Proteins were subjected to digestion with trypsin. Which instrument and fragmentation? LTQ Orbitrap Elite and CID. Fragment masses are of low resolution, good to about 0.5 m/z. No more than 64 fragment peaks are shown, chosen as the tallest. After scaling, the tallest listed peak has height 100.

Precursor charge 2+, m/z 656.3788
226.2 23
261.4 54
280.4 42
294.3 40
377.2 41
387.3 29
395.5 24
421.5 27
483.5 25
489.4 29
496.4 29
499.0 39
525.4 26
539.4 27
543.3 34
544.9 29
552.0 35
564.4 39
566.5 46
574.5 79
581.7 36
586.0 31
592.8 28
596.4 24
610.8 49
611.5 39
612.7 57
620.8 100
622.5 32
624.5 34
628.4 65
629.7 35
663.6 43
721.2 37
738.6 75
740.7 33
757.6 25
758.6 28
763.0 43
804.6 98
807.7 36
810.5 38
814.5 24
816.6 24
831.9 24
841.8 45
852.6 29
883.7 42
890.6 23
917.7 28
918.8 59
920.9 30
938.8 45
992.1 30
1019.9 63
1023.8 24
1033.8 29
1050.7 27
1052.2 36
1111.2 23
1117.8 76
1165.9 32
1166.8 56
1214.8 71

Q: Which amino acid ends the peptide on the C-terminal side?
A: The residue is lysine (K).

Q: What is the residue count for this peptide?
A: 12 amino acid residues.

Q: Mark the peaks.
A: 261.4 y2 +NK | 574.5 y5 +SLL | 804.6 y7 +TE | 917.7 y8 +L | 1117.8 y10 +VT | 1214.8 y11 +P | 294.3 b3 +PPV | 395.5 b4 +T | 738.6 b7 +LTE | 938.8 b9 +SL | 1165.9 b11 +LN | 1033.8 b10-H2O | 1023.8 a10

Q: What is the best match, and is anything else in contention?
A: PPVTLTESLLNK [0.99]

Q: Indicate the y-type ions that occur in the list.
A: y2, y5, y7, y8, y10 and y11.

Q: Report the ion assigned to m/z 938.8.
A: The ion b9 accounts for m/z 938.8: the first 9 residues (PPVTLTESL), charge 1+.

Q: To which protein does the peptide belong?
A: Period circadian protein (per, P07663), residues 766 to 777 (other genes whose proteins hold it: 1).